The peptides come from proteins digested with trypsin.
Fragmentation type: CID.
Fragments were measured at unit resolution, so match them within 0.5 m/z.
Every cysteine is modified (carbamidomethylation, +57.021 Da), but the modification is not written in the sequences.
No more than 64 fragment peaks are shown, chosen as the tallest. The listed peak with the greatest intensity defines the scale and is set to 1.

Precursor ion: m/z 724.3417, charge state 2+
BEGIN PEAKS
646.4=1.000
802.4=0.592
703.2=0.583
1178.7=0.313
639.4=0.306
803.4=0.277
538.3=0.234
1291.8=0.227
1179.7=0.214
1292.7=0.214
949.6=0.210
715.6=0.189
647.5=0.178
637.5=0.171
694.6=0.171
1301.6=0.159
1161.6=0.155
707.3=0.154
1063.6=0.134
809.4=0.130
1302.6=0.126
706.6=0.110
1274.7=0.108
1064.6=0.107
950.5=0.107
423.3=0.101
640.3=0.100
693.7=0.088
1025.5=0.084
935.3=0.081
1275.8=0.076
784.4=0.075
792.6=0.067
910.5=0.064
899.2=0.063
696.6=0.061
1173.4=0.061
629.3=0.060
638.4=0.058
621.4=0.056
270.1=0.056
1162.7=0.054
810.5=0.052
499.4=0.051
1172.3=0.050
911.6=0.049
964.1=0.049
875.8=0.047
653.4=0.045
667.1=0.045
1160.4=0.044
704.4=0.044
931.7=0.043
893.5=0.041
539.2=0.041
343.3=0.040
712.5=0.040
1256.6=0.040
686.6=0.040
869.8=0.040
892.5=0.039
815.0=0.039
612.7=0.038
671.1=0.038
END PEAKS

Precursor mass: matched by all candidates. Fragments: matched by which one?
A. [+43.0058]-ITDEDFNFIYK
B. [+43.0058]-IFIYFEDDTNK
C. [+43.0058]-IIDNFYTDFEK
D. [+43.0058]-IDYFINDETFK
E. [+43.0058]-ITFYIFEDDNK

Answer: C
Ion types: b and y; matched: 6 for A, 3 for B, 16 for C, 5 for D and 3 for E.

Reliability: fairly confident, 90%
Assignments: 423.3 y3 | 538.3 y4 | 639.4 y5 | 802.4 y6 | 949.6 y7 | 1063.6 y8 | 1178.7 y9 | 1291.8 y10 | 270.1 b2 | 499.4 b4 | 646.4 b5 | 809.4 b6 | 910.5 b7 | 1025.5 b8 | 1301.6 b10 | 621.4 y5-H2O | 784.4 y6-H2O | 1161.6 y9-NH3 | 1274.7 y10-NH3 | 637.5 y10-H2O++ | 892.5 b7-H2O | 893.5 b7-NH3 | 715.6 prec-H2O++ | 539.2 y4 isotope | 640.3 y5 isotope | 647.5 b5 isotope | 803.4 y6 isotope | 810.5 b6 isotope | 950.5 y7 isotope | 1064.6 y8 isotope | 1162.7 y9-NH3 isotope | 1179.7 y9 isotope | 1275.8 y10-NH3 isotope | 1292.7 y10 isotope | 1302.6 b10 isotope